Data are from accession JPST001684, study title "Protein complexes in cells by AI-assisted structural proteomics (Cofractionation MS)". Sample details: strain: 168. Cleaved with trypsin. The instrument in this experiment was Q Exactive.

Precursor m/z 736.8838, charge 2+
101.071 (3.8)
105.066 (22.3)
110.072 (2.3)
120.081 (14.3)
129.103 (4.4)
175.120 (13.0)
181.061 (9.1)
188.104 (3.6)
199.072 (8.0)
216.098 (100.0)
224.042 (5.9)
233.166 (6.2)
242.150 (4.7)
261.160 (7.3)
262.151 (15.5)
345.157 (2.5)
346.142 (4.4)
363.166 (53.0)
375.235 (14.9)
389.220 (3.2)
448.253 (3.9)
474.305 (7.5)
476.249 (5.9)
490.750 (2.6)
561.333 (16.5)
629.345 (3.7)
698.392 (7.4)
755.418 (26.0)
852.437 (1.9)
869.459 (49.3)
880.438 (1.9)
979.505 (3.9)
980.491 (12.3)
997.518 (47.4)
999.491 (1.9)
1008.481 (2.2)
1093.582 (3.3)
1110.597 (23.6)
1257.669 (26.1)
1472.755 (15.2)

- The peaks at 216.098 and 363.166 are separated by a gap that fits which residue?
  The gap comes to 147.068. The residue that fits is phenylalanine (F), residue mass 147.068.

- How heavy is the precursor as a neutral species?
  The m/z less the proton mass (1.00728), all multiplied by 2, is 1471.753 Da.

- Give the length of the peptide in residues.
  It has 13 residues.

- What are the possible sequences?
  SQFLQNGHSVLSR [confident]

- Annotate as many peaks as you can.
  101.071	imm. Q
110.072	imm. H
120.081	imm. F
175.120	y1
188.104	a2
199.072	b2-17
216.098	b2
233.166	internal-FL-28
242.150	internal-LQ
261.160	internal-FL
262.151	y2
345.157	b3-18
346.142	b3-17
363.166	b3
375.235	y3
389.220	internal-QFL
448.253	a4
474.305	y4
476.249	b4
490.750	y9-17(2+)
561.333	y5
629.345	y11(2+)
698.392	y6
755.418	y7
852.437	y8-17
869.459	y8
979.505	y9-18
980.491	y9-17
997.518	y9
1093.582	y10-17
1110.597	y10
1257.669	y11
1472.755	prec